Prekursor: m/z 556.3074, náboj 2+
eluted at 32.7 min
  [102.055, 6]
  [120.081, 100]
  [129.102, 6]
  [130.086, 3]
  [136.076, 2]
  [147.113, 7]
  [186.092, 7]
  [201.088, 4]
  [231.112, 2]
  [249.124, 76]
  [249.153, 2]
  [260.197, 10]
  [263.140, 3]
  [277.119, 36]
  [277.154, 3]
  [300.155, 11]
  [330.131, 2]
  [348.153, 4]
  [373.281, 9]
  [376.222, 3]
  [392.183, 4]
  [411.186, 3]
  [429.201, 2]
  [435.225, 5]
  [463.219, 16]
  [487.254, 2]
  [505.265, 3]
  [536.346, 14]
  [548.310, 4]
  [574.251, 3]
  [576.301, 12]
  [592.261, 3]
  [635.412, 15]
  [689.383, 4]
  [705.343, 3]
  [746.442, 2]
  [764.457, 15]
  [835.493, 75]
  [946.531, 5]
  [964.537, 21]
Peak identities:
147.113,y1 +K
260.197,y2 +L
373.281,y3 +I
536.346,y4 +Y
635.412,y5 +V
764.457,y6 +E
835.493,y7 +A
964.537,y8 +E
277.119,b2 +FE
348.153,b3 +A
129.102,y1-18
130.086,y1-17
746.442,y6-18
946.531,y8-18
249.124,a2
201.088,internal EA
263.140,internal VY
277.154,internal YI
300.155,internal AEV
330.131,internal EAE
376.222,internal VYI
392.183,internal EVY
429.201,internal EAEV
463.219,internal AEVY
505.265,internal EVYI
102.055,E immonium
120.081,F immonium
136.076,Y immonium
Interpretation: FEAEVYILK
Confidence: 99%
Mods: none; Theoretical neutral mass: 1110.5961 Da; Matched intensity: 90%; Bond coverage: 8 of 8; Protein match: Elongation factor Tu (tuf, F0RA37); Protein positions: 306-314; Neutral mass: 1110.600 Da

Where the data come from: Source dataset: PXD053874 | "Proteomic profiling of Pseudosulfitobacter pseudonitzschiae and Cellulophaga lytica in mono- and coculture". Species listed for the study: Cellulophaga lytica and Pseudosulfitobacter pseudonitzschiae. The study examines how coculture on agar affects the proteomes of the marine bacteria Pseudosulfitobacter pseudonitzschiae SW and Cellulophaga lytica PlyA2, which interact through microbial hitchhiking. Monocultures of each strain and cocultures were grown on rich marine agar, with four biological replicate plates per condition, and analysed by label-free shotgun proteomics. Sample conditions: material: cells from agar colonies; medium: RMAR agar (1.2% agar). Protein digestion was performed with trypsin. For these measurements the instrument was Orbitrap Exploris 480 and fragmentation was done by HCD.